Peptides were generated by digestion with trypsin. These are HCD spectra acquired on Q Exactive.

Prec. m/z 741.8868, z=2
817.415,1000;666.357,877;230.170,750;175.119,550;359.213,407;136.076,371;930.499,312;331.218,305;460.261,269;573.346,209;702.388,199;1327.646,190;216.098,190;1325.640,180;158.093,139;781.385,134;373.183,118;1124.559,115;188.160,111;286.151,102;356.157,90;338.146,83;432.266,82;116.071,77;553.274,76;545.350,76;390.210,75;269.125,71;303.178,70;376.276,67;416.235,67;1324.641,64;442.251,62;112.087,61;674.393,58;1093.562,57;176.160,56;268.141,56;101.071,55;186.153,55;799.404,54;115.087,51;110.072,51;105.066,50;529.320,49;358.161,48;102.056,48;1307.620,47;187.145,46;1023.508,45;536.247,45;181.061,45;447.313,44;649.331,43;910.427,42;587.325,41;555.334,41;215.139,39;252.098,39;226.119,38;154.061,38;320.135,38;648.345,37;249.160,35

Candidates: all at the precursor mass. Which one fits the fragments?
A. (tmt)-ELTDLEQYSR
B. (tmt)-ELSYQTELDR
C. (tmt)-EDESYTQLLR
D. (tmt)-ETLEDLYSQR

Result: D, (tmt)-ETLEDLYSQR. How many b and y ions does each candidate match? 7 for A, 3 for B, 3 for C and 16 for D.

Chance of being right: 0.99
Interpreted peaks: 175.12 = y1, 303.18 = y2, 390.21 = y3, 553.27 = y4, 666.36 = y5, 781.39 = y6, 910.43 = y7, 1023.51 = y8, 1124.56 = y9, 359.21 = b1, 460.26 = b2, 573.35 = b3, 702.39 = b4, 817.42 = b5, 930.50 = b6, 1093.56 = b7, 158.09 = y1-NH3, 286.15 = y2-NH3, 373.18 = y3-NH3, 536.25 = y4-NH3, 648.35 = y5-H2O, 649.33 = y5-NH3, 442.25 = b2-H2O, 555.33 = b3-H2O, 799.40 = b5-H2O, 331.22 = a1, 432.27 = a2, 545.35 = a3, 674.39 = a4, 187.15 = internal TL-CO, 215.14 = internal TL, 216.10 = internal SQ, 358.16 = internal LED, 101.07 = Q immonium, 102.06 = E immonium, 112.09 = R-NH3 immonium, 136.08 = Y immonium, 230.17 = tag ion